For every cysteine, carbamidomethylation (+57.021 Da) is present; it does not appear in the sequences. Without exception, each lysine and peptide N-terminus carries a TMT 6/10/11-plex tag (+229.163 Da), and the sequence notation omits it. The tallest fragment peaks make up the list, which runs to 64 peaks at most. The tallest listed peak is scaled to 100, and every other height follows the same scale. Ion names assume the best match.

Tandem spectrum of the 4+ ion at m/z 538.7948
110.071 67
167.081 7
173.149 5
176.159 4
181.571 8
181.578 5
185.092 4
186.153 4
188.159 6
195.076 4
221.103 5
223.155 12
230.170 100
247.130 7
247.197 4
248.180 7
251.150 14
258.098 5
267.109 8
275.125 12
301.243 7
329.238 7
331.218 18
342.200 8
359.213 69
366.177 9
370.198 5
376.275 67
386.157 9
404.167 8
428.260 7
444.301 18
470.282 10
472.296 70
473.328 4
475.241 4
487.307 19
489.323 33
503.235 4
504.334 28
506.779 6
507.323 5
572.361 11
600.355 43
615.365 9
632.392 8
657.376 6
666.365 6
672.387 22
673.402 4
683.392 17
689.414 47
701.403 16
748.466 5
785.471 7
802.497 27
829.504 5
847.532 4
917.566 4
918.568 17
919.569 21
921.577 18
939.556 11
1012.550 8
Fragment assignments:
| m/z | ion |
|---|---|
| 376.275 | y1 +K |
| 504.334 | y2 +Q |
| 632.392 | y3 +Q |
| 689.414 | y4 +G |
| 802.497 | y5 +L |
| 939.556 | y6 +H |
| 470.282 | y6^2 |
| 359.213 | b1 +E |
| 472.296 | b2 +L |
| 600.355 | b3 +Q |
| 701.403 | b4 +T |
| 487.307 | y2-17 |
| 615.365 | y3-17 |
| 672.387 | y4-17 |
| 785.471 | y5-17 |
| 683.392 | b4-18 |
| 1012.550 | b7-64 |
| 331.218 | a1 |
| 444.301 | a2 |
| 572.361 | a3 |
| 223.155 | int(HL-28) |
| 247.130 | int(HH-28) |
| 251.150 | int(HL) |
| 267.109 | int(EH) |
| 275.125 | int(HH) |
| 366.177 | int(VEH) |
| 386.157 | int(EHH-18) |
| 404.167 | int(EHH) |
| 503.235 | int(VEHH) |
| 110.071 | imm(H) |
| 230.170 | whole tag |
Peptide call: ELQTM[Oxidation]VEHHLGQQK (confidence 99%)
Modified residues: oxidation on M5 | Chemical formula: C87[13C]8H156N24[15N]2O28S | Bond coverage: 10 of 13 | From protein: Protein phosphatase 1 regulatory subunit 1A (Ppp1r1a, Q9ERT9) | Organism: Mus musculus | Precursor neutral mass: 2151.150 Da | Order not fixed by the main ion series: M5-H8

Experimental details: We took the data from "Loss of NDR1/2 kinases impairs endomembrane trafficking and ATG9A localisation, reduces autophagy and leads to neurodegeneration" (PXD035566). Origin (species): Mus musculus. Recorded for this sample: strain: C57BL/6J background; material: hippocampus; time: postnatal day 20; extract: total proteome (phospho-enrichment flow-through), high-pH reversed-phase fraction; tmt mix: 5 control and 5 Ndr1/2 double knockout hippocampi; fraction: high-pH fraction 4. Cleaved with trypsin. The measurements used Orbitrap Eclipse as the mass spectrometer and HCD for fragmentation.